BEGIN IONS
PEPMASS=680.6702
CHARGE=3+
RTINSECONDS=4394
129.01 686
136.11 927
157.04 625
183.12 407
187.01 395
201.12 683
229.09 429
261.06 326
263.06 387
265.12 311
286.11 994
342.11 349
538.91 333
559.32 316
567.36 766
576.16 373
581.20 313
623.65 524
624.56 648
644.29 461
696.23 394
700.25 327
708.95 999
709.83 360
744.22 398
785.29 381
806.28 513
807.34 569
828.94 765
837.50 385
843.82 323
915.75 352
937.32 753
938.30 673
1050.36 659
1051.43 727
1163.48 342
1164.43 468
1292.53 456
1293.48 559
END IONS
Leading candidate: VGEVTYVELLMDDEGKSR
Confidence in the match: 99%
Precursor mass error: +0.3 ppm; Share of listed intensity explained: 33%; Cleavages seen: 9 of 17; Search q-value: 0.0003; Neutral mass: 2038.989 Da; Order not shown by the fragments: V1-G2, V4-Y6, E14-R18
Peak annotations:
286.11,b3
136.11,Imm-Y
937.32,y8
129.01,a2
1050.36,y9
157.04,b2
806.28,y7
1292.53,y11
696.23,y12^2
576.16,y5
1163.48,y10

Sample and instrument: The specimen is from Xenopus laevis. The sample: material: egg extract; extract: biotinylated H3.3 N-terminal tail peptide pull-down, streptavidin beads. Protease: trypsin. For these measurements the instrument was Orbitrap Fusion and fragmentation was done by HCD. The fragment scans are low resolution (about ±0.5 m/z).